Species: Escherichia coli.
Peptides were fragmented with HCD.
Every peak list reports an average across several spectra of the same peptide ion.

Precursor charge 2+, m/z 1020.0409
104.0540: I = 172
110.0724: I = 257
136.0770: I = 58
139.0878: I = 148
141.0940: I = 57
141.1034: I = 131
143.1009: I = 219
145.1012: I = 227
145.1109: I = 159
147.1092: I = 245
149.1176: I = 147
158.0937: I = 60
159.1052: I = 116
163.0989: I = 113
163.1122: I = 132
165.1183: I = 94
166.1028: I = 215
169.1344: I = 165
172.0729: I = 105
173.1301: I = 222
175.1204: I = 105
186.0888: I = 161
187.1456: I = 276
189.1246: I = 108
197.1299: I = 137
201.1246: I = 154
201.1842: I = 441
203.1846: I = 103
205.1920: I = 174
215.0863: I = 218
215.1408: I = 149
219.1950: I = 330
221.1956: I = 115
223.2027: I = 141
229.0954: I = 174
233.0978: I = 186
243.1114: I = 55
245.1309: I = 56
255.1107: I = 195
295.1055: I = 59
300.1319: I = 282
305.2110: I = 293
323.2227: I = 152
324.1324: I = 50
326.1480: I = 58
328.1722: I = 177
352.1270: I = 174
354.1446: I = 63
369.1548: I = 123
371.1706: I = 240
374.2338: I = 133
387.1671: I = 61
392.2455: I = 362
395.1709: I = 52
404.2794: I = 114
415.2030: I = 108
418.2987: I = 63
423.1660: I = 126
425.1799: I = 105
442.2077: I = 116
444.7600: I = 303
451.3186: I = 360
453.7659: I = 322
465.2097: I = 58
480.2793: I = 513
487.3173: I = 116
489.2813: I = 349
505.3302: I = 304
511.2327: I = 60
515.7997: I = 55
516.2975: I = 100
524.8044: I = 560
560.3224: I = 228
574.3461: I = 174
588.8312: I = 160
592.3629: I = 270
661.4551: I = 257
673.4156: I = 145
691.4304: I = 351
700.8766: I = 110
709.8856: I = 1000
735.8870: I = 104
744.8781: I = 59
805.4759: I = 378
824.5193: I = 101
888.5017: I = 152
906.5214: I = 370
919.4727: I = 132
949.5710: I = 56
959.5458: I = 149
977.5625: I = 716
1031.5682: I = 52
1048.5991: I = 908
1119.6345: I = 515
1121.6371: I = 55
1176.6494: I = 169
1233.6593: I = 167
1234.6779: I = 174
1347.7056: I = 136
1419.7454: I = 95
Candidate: (itraq8)-SLSVNTAAAGGNASLMTIG, probability 99%
Modifications: an iTRAQ 8-plex tag on the N-terminus
Matched intensity: 34%
Bond coverage: 12 of 18
Interpreted peaks: 189.1246 = y2, 392.2455 = b1, 505.3302 = b2, 592.3629 = b3, 691.4304 = b4, 805.4759 = b5, 906.5214 = b6, 977.5625 = b7, 1048.5991 = b8, 1119.6345 = b9, 1176.6494 = b10, 1347.7056 = b12, 487.3173 = b2-H2O, 574.3461 = b3-H2O, 673.4156 = b4-H2O, 888.5017 = b6-H2O, 959.5458 = b7-H2O, 1031.5682 = b8-NH3, 949.5710 = a7, 186.0888 = AGG internal, 229.0954 = GGN internal, 243.1114 = GNA internal, 300.1319 = AGGN internal, 104.0540 = M immonium, 305.2110 = intact tag